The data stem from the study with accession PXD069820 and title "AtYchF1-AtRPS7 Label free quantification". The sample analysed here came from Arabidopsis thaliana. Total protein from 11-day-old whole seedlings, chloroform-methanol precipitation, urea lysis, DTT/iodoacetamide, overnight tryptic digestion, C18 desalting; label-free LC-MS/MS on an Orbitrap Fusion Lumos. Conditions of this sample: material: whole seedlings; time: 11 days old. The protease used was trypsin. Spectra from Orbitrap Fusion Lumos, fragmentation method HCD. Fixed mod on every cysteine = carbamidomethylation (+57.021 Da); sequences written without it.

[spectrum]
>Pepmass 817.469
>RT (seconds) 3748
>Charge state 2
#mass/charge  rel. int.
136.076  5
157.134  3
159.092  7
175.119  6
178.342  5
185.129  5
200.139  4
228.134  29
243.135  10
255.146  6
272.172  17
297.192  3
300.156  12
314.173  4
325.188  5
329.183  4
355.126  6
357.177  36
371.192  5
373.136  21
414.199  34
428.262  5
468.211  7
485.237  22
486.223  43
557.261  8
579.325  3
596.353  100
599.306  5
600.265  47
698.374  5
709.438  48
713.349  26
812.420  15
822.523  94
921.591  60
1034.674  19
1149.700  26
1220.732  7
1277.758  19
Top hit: (carb)-ALEGADLVIIPAGVPR
P(correct): 90%
Other contenders: none close
Mods: carbamylation on the N-terminus; Monoisotopic mass: 1632.9199 Da; Matched intensity: 86%; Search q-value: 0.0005; Stretches of unproven order: A1-L2, P11-A12, G13-V14
Fragment matches:
175.119 → y1
200.139 → a2
228.134 → b2
243.135 → int LE
255.146 → y2-NH3
272.172 → y2
300.156 → int LEG
325.188 → int PAGV
329.183 → a3
357.177 → b3
371.192 → int LEGA
373.136 → int EGAD
414.199 → b4
428.262 → y4
485.237 → b5
579.325 → y6-NH3
596.353 → y6
600.265 → b6
709.438 → y7
713.349 → b7
812.420 → b8
822.523 → y8
921.591 → y9
1034.674 → y10
1149.700 → y11
1220.732 → y12
1277.758 → y13